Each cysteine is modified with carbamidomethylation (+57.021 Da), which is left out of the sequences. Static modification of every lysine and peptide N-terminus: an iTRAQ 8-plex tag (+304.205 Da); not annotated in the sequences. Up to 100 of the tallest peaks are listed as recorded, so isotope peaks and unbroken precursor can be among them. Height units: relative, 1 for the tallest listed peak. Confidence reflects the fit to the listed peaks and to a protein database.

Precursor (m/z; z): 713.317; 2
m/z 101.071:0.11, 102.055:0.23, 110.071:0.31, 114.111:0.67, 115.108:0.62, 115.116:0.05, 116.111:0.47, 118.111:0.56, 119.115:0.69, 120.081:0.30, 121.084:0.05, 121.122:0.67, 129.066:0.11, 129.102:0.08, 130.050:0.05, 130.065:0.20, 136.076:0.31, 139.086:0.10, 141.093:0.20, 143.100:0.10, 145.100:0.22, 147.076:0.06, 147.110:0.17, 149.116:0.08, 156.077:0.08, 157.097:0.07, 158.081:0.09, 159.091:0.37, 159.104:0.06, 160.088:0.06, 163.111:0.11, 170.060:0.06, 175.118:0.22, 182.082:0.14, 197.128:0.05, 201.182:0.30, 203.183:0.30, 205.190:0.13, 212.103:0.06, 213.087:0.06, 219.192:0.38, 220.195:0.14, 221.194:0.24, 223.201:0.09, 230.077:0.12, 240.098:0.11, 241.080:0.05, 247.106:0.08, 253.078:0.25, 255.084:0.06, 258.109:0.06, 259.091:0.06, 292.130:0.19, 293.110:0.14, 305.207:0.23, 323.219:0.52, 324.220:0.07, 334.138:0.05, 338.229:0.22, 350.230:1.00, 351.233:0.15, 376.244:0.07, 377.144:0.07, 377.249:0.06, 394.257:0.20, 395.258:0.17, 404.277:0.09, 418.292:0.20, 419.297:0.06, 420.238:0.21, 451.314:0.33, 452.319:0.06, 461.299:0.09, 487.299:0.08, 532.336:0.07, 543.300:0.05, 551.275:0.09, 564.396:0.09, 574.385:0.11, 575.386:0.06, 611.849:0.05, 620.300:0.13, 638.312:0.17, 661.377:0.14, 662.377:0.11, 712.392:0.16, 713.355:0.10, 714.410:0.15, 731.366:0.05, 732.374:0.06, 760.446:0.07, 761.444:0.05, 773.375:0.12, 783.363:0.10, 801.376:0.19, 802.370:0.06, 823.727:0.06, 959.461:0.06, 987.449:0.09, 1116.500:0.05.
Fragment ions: 182.082 y1, 420.238 b1, 551.275 b2, 638.312 b3, 801.376 b4, 987.449 b5, 1116.500 b6, 292.130 y2-H2O, 293.110 y2-NH3, 620.300 b3-H2O, 783.363 b4-H2O, 959.461 a5, 101.071 Q immonium, 102.055 E immonium, 136.076 Y immonium, 159.091 W immonium, 114.111 reporter, 115.108 reporter, 115.116 reporter, 116.111 reporter, 118.111 reporter, 119.115 reporter, 121.122 reporter
Possible sequences:
#1 DMSYWEQY | medium

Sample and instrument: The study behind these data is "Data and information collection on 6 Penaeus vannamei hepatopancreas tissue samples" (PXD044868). The sample comes from Penaeus vannamei. Protein digestion was performed with trypsin. Run on Q Exactive HF.